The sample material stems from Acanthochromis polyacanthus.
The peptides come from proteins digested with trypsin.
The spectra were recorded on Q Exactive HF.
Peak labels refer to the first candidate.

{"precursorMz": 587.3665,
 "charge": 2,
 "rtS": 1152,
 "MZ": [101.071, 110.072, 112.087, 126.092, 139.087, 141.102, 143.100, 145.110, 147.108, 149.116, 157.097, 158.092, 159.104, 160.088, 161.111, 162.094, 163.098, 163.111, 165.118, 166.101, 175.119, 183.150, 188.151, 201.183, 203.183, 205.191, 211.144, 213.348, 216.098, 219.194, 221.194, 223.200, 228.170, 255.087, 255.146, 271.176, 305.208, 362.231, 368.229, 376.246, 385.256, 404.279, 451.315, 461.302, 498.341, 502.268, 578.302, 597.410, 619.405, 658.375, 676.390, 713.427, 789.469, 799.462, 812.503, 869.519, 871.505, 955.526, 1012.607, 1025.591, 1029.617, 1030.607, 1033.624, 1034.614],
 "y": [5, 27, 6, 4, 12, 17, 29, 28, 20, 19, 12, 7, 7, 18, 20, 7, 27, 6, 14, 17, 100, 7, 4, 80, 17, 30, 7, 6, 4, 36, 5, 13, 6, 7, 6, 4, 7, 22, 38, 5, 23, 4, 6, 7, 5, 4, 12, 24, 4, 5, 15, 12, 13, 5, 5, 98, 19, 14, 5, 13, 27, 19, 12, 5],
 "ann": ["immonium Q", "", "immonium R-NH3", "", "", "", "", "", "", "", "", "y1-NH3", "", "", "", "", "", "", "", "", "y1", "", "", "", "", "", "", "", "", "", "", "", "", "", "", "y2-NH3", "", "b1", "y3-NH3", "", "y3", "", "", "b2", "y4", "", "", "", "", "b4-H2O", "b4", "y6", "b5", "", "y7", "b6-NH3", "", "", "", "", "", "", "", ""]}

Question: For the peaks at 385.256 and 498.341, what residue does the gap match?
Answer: The spacing comes out at 113.085. That corresponds to leucine or isoleucine (L/I), residue mass 113.084.

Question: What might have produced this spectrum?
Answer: [iTRAQ8plex]-GVSQLPLR
How sure: 98%

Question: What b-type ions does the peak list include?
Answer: b1, b2, b4 and b5.